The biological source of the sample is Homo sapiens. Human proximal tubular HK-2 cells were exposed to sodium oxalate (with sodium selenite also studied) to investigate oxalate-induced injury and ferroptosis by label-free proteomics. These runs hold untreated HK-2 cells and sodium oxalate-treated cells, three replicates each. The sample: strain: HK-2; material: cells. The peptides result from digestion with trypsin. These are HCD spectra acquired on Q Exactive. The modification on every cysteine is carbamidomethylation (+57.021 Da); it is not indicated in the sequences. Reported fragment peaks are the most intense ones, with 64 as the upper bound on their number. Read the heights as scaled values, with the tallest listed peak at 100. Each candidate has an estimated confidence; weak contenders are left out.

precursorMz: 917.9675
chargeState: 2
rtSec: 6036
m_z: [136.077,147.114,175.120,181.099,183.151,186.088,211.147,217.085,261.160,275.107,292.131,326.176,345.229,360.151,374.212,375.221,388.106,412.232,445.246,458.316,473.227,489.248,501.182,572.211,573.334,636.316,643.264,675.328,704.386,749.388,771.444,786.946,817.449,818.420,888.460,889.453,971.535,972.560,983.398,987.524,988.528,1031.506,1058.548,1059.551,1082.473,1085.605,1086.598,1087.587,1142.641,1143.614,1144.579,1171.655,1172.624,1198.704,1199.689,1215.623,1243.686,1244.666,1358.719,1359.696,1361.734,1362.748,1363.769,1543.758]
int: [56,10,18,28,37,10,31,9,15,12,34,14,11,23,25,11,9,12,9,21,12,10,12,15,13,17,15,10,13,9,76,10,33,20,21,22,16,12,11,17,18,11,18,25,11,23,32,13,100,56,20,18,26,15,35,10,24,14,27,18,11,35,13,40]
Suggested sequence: YQGQDTPEVLMDIGLR
Estimated probability: 0.99
Modifications: none
Mass error: +14.9 ppm
From protein: Tyrosine-protein kinase receptor UFO (AXL, P30530)
Location: 371-386
Taxon: Homo sapiens
Observed mass: 1833.920 Da
Matched peaks:
175.120: y1
345.229: y3
458.316: y4
573.334: y5
704.386: y6
1142.641: y10
1243.686: y11
1358.719: y12
292.131: b2
275.107: b2-17
326.176: int PEV
136.077: imm Y